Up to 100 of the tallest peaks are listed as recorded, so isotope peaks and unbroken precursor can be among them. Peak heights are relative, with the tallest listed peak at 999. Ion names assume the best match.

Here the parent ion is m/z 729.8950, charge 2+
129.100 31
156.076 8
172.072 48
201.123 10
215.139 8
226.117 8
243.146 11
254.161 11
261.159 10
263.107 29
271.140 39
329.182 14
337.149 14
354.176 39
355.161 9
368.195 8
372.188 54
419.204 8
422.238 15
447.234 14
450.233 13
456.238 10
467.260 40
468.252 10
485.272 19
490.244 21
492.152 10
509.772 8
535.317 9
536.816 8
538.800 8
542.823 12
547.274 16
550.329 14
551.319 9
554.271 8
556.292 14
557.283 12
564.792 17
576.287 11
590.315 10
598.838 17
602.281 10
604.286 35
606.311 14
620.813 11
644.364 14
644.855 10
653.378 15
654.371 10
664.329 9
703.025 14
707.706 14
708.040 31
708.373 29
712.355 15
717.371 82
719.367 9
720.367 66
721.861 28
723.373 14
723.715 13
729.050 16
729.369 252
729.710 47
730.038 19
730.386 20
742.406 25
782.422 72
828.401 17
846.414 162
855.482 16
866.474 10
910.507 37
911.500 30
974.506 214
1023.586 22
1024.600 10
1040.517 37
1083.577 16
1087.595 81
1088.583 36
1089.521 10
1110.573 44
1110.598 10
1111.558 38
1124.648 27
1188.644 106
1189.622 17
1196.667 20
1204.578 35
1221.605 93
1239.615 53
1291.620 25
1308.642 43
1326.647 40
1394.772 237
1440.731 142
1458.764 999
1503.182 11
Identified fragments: 1458.764: parent | 974.506: y8 | 846.414: y7 | 1188.644: y10 | 717.371: y6 | 1087.595: y9 | 372.188: b4 | 172.072: b2 | 467.260: b5-18 | 354.176: b4-18 | 271.140: b3 | 910.507: y8-64 | 604.286: y5 | 263.107: y2 | 1124.648: y10-64 | 742.406: b7 | 490.244: y4 | 1196.667: b11 | 485.272: b5 | 598.838: b11^2 | 828.401: y7-18 | 855.482: b8 | 644.364: y11^2 | 243.146: a3 | 355.161: b4-17 | 419.204: y3
Best hit: GNVTLKELNARPM[Oxidation] (highly likely)
Modifications: oxidation on M13; Monoisotopic mass: 1457.7660 Da; Precursor error: +6.4 ppm; Explained intensity: 51%; Bonds covered: 10 of 12; From protein: Small COPII coat GTPase SAR1A (SAR1A, Q9NR31); Protein positions: 161-173; Species: Homo sapiens; Neutral mass: 1457.775 Da; Order not fixed by the main ion series: G1-N2, P12-M13

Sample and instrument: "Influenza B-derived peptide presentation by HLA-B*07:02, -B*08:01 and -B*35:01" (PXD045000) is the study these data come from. The biological source of the sample is Homo sapiens. Sample details: strain: C1R.B*07:02; material: B-lymphoblastoid cells; genotype: transfected with HLA-B*07:02; treatment: uninfected; extract: HLA class I peptides immunopurified with W6/32 antibody; fraction: pool 6. No digest: the peptides were measured without adding a protease. The instrument used was Q Exactive.